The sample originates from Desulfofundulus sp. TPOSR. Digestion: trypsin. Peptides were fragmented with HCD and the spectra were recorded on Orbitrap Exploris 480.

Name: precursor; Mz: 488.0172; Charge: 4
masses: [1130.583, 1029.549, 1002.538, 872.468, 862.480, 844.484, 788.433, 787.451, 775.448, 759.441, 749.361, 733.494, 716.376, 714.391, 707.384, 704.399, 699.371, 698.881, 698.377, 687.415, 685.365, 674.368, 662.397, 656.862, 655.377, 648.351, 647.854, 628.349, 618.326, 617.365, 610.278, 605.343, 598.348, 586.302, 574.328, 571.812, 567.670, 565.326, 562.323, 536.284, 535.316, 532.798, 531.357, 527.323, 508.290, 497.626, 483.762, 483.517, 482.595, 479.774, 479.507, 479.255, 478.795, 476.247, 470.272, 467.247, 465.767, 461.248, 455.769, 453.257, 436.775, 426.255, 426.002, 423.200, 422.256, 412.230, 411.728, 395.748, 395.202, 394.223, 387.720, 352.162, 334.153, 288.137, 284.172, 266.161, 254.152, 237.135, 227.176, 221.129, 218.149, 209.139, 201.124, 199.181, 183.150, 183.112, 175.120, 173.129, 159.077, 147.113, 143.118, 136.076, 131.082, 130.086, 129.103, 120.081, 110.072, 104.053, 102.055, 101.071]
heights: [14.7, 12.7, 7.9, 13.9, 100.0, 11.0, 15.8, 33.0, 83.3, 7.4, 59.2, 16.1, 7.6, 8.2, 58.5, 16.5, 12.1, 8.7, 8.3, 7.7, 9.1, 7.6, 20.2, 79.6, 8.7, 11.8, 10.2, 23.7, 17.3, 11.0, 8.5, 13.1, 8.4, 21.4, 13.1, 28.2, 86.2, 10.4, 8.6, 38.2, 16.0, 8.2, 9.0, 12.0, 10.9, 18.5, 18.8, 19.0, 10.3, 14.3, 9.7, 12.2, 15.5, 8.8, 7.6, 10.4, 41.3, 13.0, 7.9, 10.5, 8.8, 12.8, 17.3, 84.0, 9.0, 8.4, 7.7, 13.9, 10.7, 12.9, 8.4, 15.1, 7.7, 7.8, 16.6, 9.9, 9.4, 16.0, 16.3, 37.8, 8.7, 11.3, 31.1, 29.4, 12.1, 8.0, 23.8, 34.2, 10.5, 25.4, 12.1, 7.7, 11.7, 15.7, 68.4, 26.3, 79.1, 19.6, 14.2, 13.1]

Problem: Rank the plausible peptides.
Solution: HVDALTGLNRAEFLQHK (99%)

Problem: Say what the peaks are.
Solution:
  101.071 immonium Q
  102.055 immonium E
  110.072 immonium H
  120.081 immonium F
  129.103 y1-H2O
  130.086 y1-NH3
  147.113 y1
  209.139 a2
  237.135 b2
  266.161 y2-H2O
  284.172 y2
  334.153 b3-H2O
  352.162 b3
  394.223 y3-H2O
  395.202 y3-NH3
  412.230 y3
  423.200 b4
  461.248 b9++
  483.517 precursor-H2O++++
  483.762 precursor-NH3++++
  508.290 y4-NH3
  536.284 b5
  571.812 y9++
  628.349 y10++
  647.854 y11-H2O++
  648.351 y11-NH3++
  656.862 y11++
  698.377 y12-H2O++
  698.881 y12-H2O++ isotope
  707.384 y12++
  872.468 y7

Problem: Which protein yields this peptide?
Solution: Diguanylate cyclase (GGDEF) domain-containing protein (SAMN02745219_02483, A0A1M6J154, Desulfofundulus thermosubterraneus), residues 118 to 134.

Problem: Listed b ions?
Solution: b2, b3, b4, b5 and b9.

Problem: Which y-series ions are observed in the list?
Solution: y1, y2, y3, y7, y9, y10, y11 and y12.

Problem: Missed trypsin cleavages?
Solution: 1 skipped, after R10.